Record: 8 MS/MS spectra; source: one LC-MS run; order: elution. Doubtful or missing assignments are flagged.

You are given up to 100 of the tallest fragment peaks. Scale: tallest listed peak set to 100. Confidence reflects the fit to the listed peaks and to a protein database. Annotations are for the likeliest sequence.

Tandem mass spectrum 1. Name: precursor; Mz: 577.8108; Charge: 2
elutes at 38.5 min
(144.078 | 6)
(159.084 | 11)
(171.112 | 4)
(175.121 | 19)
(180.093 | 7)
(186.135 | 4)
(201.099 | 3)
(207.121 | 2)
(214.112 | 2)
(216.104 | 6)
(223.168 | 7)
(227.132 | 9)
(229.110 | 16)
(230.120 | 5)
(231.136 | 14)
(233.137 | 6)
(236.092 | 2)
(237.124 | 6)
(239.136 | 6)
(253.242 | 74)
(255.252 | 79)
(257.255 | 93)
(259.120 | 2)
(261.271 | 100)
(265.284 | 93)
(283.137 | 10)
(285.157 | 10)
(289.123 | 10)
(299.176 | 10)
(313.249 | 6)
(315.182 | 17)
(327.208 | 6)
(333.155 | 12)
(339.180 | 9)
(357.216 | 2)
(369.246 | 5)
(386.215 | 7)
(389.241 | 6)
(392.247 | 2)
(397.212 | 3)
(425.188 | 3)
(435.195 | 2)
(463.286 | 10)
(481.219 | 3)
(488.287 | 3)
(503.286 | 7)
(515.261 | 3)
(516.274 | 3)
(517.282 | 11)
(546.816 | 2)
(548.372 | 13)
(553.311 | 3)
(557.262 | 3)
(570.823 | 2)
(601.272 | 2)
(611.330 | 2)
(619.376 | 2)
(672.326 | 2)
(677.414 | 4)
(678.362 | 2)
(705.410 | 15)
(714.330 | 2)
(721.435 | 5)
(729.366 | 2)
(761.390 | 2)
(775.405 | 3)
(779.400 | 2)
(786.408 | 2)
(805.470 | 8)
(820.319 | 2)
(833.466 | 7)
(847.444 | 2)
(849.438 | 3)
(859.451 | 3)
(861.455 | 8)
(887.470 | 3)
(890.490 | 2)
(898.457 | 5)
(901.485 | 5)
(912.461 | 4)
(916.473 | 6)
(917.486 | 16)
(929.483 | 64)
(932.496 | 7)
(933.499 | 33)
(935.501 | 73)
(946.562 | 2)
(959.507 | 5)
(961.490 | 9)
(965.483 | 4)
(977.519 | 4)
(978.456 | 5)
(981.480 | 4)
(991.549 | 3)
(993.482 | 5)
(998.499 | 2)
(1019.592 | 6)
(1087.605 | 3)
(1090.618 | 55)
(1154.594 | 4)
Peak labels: 175.121 is y1, 386.215 is y3-CH4SO, 392.247 is b1, 463.286 is b2, 515.261 is y4-CH4SO, 548.372 is a3, 677.414 is a4, 705.410 is b4, 805.470 is a5, 833.466 is b5
Candidate peptides:
1. [TMTpro]-SALEQM[Oxidation]R (prob. 90%)
Modifications: a TMTpro tag on the N-terminus and oxidation on M6 | Mass error: -1.3 ppm | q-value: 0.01 | Species: Cricetulus griseus

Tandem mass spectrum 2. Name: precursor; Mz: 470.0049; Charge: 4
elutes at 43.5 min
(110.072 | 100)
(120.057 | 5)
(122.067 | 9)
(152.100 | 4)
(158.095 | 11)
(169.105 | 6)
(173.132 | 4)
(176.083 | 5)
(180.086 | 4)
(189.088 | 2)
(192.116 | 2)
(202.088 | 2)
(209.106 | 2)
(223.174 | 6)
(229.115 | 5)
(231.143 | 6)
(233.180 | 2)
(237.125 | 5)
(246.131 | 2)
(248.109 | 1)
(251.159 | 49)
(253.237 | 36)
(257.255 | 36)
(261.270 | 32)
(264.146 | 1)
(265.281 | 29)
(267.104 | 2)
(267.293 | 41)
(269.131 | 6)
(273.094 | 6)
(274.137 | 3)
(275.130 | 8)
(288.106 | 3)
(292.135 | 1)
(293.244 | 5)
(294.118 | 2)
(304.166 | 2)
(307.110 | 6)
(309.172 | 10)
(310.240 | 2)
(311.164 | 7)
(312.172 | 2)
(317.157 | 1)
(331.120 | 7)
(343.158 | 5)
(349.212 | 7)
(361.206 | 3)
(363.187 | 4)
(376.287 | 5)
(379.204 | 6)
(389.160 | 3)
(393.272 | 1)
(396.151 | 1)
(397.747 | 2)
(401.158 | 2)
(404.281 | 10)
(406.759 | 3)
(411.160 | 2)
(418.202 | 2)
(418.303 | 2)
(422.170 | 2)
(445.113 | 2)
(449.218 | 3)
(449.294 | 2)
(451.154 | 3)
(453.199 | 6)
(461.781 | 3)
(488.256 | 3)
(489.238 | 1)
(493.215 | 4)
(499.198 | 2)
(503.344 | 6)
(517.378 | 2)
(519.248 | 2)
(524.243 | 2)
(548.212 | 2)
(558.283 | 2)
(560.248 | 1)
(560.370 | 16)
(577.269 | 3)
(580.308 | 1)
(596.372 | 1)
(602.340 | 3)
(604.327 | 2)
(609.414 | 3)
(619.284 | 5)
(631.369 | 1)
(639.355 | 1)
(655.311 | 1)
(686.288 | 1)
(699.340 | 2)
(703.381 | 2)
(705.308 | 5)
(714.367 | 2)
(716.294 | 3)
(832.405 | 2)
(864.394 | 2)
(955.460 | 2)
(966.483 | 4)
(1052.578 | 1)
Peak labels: 110.072 is imm H, 158.095 is y1-NH3, 304.166 is y2, 376.287 is a1, 379.204 is internal HQL, 397.747 is b5++, 404.281 is b1, 418.202 is y3, 461.781 is b6++, 489.238 is y4, 503.344 is b2, 560.370 is b3, 705.308 is y6, 955.460 is y8
Candidate peptides:
1. [TMTpro]-VVGPHQLHSEANER (prob. 99%)
Modifications: a TMTpro tag on the N-terminus | Mass error: +1.5 ppm | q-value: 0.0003

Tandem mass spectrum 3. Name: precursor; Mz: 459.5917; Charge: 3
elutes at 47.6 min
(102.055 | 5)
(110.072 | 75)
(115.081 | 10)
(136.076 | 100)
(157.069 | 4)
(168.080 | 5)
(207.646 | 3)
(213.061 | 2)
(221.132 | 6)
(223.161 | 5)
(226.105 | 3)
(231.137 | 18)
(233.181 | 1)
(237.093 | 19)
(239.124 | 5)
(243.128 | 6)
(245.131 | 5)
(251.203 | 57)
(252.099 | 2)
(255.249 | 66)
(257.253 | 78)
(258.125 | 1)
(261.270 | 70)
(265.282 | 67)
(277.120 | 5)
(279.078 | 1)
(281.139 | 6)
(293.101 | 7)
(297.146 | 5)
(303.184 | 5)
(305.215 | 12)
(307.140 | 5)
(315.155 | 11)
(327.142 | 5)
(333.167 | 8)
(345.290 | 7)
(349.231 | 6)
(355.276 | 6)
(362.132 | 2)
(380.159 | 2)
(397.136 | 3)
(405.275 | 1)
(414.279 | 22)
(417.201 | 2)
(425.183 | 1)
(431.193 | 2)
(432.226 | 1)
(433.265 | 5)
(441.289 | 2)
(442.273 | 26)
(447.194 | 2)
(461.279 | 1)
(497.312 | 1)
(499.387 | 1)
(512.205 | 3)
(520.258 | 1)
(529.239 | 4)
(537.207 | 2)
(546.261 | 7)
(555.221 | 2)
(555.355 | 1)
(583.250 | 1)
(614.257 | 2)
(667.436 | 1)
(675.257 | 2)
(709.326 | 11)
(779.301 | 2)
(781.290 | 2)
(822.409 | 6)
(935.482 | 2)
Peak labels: 102.055 is imm E, 110.072 is imm H, 136.076 is imm Y, 305.215 is whole tag, 414.279 is a1, 432.226 is y3, 442.273 is b1, 529.239 is y4-NH3, 546.261 is y4, 555.355 is b2, 709.326 is y5, 822.409 is y6, 935.482 is y7
Candidate peptides:
1. [TMTpro]-HILYNEQR (prob. 98%)
Modifications: a TMTpro tag on the N-terminus | Mass error: -0.0 ppm | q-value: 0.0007

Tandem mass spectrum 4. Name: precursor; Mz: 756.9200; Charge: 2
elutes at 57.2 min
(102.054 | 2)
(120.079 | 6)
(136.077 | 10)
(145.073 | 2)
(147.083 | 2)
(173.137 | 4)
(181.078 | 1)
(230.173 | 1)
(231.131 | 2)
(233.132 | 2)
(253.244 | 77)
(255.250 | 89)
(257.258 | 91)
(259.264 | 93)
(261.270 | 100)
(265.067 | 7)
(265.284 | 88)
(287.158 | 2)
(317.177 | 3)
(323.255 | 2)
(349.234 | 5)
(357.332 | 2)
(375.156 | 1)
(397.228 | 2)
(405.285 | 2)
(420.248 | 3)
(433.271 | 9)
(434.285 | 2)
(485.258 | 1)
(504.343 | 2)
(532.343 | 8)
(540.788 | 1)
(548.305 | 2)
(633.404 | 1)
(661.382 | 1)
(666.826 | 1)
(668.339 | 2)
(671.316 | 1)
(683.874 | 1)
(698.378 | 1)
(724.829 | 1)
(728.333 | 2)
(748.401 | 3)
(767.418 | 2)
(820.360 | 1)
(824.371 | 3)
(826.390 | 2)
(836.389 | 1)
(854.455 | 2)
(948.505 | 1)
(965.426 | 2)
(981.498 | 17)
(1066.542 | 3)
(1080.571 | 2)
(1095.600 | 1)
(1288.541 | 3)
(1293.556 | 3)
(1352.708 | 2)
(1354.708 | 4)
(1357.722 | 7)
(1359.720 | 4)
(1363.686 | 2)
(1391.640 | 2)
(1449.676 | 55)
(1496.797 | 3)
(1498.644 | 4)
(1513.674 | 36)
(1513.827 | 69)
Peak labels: 102.054 is imm E, 405.285 is a1, 433.271 is b1, 434.285 is y1-NH3, 504.343 is a2, 532.343 is b2, 540.788 is y7++, 698.378 is y3, 748.401 is parent-NH3++, 981.498 is y6, 1080.571 is y7
Candidate peptides:
1. [TMTpro]-QVPEGC[Carbamidomethyl]SK[TMTpro] (prob. 85%)
Modifications: a TMTpro tag on the N-terminus, carbamidomethylation on C6 and a TMTpro tag on K8 | Mass error: -0.6 ppm | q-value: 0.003 | Species: Cricetulus griseus

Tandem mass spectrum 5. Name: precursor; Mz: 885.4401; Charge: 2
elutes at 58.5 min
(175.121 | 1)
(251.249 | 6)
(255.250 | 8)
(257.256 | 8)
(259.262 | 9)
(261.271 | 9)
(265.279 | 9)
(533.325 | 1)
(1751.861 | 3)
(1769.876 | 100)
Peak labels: 175.121 is y1, 533.325 is b2, 1769.876 is parent
Candidate peptides:
1. [TMTpro]-IDSTANSSC[Carbamidomethyl]QINR (prob. 60%)

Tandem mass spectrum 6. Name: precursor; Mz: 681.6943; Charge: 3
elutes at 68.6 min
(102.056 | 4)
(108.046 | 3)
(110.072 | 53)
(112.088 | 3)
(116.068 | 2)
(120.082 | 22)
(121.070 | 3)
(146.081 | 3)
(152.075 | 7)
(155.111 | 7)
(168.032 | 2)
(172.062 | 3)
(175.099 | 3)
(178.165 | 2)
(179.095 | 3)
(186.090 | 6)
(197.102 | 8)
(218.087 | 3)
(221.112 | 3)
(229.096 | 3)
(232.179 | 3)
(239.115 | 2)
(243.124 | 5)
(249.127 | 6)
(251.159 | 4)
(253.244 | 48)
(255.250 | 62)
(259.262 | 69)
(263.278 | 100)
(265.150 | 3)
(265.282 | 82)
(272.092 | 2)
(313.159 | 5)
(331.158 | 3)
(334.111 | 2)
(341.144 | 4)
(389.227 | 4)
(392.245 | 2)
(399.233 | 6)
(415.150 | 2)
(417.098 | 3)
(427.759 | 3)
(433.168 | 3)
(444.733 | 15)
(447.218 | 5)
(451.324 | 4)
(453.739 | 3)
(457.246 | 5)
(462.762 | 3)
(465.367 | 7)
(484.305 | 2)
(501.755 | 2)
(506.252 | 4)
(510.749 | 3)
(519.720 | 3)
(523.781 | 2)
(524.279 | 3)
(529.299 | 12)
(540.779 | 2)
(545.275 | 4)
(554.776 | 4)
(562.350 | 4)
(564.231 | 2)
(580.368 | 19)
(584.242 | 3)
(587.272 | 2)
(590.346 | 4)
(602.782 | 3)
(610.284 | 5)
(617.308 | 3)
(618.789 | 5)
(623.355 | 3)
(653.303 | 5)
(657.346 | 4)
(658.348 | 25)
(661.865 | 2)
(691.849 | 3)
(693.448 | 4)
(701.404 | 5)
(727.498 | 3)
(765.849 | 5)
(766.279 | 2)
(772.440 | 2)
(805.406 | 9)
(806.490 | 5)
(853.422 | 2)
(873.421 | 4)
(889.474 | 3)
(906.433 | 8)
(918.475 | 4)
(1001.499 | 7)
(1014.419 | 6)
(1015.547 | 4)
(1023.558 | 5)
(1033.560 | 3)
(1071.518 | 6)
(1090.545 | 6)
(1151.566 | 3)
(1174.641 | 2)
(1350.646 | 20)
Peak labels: 102.056 is imm E, 110.072 is imm H, 120.082 is imm F, 392.245 is b1, 444.733 is b5-H2O++, 451.324 is y1, 453.739 is b5++, 501.755 is b6-H2O++, 510.749 is b6++, 529.299 is b2, 545.275 is b7-H2O++, 562.350 is y2-H2O, 580.368 is y2, 610.284 is b8-NH3++, 618.789 is b8++, 658.348 is b3, 693.448 is y3, 805.406 is b4, 1023.558 is y6, 1350.646 is b9
Candidate peptides:
1. [TMTpro]-SHEFTNSENLEK[TMTpro] (prob. 99%)
Modifications: a TMTpro tag on the N-terminus and a TMTpro tag on K12 | Mass error: +2.2 ppm | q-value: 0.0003 | Species: Cricetulus griseus

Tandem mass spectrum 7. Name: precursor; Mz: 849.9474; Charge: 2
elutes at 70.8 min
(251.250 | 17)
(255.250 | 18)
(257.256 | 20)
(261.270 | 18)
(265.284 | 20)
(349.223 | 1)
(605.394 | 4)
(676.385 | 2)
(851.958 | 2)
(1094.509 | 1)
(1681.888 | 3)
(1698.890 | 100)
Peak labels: 605.394 is y3, 1094.509 is b8, 1698.890 is parent
Candidate peptides:
1. [TMTpro]-DSGLGC[Carbamidomethyl]EAPGK[TMTpro] (prob. 60%)

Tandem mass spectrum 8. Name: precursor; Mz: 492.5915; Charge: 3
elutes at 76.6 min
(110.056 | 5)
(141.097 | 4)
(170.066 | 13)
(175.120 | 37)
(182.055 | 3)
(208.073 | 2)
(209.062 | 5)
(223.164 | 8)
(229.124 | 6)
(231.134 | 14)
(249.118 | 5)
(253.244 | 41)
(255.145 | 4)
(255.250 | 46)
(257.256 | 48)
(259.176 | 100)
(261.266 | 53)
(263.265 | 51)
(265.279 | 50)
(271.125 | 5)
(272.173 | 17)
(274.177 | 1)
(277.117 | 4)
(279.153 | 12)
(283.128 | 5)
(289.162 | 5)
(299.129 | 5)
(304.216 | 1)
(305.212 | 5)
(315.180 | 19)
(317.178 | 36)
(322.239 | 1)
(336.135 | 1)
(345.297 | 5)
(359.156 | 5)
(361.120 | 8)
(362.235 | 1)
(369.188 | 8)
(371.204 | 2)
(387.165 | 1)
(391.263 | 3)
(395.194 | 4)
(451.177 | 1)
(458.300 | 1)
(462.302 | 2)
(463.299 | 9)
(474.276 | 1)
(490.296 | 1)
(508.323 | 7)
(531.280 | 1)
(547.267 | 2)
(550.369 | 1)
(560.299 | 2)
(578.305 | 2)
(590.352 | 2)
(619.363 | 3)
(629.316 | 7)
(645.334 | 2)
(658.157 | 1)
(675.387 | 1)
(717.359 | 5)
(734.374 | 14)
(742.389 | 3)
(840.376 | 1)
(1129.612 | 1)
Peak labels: 175.120 is y1, 255.145 is y2-NH3, 272.173 is y2, 369.188 is y3-H2O, 463.299 is a1, 717.359 is b3-NH3, 742.389 is y6
Candidate peptides:
1. [TMTpro]-WQDIQNDPR (prob. 90%)
Modifications: a TMTpro tag on the N-terminus | Mass error: +2.5 ppm | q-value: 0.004

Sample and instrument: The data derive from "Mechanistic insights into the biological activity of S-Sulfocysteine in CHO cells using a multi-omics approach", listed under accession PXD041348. Taxon: Cricetulus griseus. The sample: run type: fraction series; strain: CHO-K1 GS; material: cells; extract: tryptic peptides, high pH reversed-phase fraction; fraction: fraction 2. Protein cleavage by trypsin. Instrument for these spectra: timsTOF Pro.